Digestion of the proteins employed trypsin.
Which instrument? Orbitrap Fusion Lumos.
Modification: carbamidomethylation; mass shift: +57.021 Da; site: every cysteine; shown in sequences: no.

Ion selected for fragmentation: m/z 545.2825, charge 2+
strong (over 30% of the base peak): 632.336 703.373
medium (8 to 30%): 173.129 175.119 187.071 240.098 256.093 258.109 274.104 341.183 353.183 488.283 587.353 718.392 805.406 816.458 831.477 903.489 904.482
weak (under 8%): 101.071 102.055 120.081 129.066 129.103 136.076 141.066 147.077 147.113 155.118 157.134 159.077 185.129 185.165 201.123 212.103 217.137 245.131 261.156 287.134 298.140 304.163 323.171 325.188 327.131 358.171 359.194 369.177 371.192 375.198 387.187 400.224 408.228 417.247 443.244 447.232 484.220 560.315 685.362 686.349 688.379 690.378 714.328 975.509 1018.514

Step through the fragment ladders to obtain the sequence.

The precursor has m/z 545.2825 and charge 2+, which gives a neutral mass of 1088.550 Da.

The y ions, taken from the C-terminus, build up from water plus a proton (19.018):
y1 175.119: +156.101 = R
y2 304.163: +129.044 = E
y3 417.247: +113.084 = L/I
y5 632.336: +215.089 = a gap that could be N + T, or Q + S
y6 703.373: +71.037 = A
y7 816.458: +113.085 = L/I
y8 903.489: +87.031 = S
y9 1018.514: +115.025 = D
Remaining mass between the last y ion and MH+: 71.04 = A

The b ions, taken from the N-terminus, build up from a proton (1.007):
b ion 187.071: +186.064 = a gap that could be W, or A + D, or E + G
b ion 274.104: +87.033 = S
b ion 387.187: +113.083 = L/I

Sequence with mass gaps: ADSLA[215.089]LER. Mass does not tell L from I, so L stands for either.

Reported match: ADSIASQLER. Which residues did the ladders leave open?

SQ accounts for the 215.089 gap (calc. 215.091).
The whole peptide comes to 1088.546 Da, against 1088.550 measured.

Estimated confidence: secure
Matched peaks: 101.071 imm. Q, 102.055 imm. E, 157.134 internal-IA-CO, 159.077 a2, 173.129 internal-SI-CO, 175.119 y1, 185.129 internal-IA, 187.071 b2, 201.123 internal-SI, 256.093 b3-H2O, 274.104 b3, 287.134 y2-NH3, 304.163 y2, 353.183 internal-QLE-H2O, 359.194 a4, 369.177 b4-H2O, 371.192 internal-QLE, 387.187 b4, 400.224 y3-NH3, 417.247 y3, 443.244 y8-H2O 2+, 632.336 y5, 685.362 y6-H2O, 686.349 y6-NH3, 703.373 y6, 816.458 y7, 903.489 y8, 1018.514 y9